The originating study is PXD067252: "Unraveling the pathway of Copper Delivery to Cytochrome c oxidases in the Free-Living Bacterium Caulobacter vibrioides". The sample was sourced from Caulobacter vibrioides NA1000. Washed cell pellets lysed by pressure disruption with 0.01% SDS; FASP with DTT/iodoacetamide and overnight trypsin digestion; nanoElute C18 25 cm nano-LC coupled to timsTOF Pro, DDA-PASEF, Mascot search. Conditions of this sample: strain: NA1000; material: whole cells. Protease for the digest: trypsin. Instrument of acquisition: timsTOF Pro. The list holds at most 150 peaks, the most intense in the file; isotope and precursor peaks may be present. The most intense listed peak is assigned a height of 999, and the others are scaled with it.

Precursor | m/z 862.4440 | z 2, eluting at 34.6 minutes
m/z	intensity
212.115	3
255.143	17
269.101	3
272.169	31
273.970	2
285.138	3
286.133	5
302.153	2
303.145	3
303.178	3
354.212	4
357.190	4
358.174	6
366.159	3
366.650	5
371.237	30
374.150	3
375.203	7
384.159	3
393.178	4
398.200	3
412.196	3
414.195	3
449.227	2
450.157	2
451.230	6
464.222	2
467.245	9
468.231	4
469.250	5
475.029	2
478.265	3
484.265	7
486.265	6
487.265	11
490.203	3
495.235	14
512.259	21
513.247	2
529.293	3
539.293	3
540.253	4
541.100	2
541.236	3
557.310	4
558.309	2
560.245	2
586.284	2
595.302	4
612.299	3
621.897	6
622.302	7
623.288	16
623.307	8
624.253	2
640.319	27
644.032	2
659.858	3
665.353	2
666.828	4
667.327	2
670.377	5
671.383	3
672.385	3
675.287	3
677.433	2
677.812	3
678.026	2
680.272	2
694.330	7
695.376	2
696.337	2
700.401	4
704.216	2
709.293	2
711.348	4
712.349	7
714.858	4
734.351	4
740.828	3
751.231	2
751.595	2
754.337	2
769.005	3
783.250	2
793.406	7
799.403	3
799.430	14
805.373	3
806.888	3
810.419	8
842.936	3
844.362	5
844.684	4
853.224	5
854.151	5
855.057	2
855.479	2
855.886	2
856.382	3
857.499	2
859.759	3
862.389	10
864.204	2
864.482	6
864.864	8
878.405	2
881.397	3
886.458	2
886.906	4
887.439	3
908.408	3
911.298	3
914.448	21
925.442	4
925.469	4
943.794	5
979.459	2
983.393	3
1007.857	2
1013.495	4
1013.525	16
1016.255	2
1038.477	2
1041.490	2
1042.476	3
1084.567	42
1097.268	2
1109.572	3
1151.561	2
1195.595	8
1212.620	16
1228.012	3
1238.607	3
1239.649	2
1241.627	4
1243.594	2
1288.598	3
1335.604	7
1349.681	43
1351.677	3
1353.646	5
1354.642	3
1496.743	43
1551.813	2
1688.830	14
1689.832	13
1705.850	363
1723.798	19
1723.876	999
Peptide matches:
- QVFHQAVDELADVPR: confident
Modified residues: none; Monoisotopic mass: 1722.8689 Da; Error: +2.6 ppm; Bond coverage: 12 of 14; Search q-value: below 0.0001; Order taken from the database: Q1-V2, P14-R15
Assignments:
  255.143 y(2)-NH3
  272.169 y(2)
  354.212 y(3)-NH3
  357.190 b(3)-H2O
  358.174 b(3)-NH3
  371.237 y(3)
  375.203 b(3)
  414.195 int(QAVD)
  484.265 a(4)
  486.265 y(4)
  495.235 b(4)-NH3
  512.259 b(4)
  539.293 y(5)-H2O
  557.310 y(5)
  558.309 y(5) iso1
  622.302 b(5)-H2O
  623.288 b(5)-NH3
  640.319 b(5)
  666.828 y(12)-NH3^2+
  667.327 y(12)-NH3^2+ iso1
  670.377 y(6)
  671.383 y(6) iso1
  694.330 b(6)-NH3
  711.348 b(6)
  793.406 b(7)-NH3
  799.430 y(7)
  810.419 b(7)
  914.448 y(8)
  925.442 b(8)
  1013.525 y(9)
  1084.567 y(10)
  1195.595 y(11)-NH3
  1212.620 y(11)
  1238.607 b(11)
  1349.681 y(12)
  1353.646 b(12)
  1354.642 b(12) iso1
  1496.743 y(13)
  1723.876 parent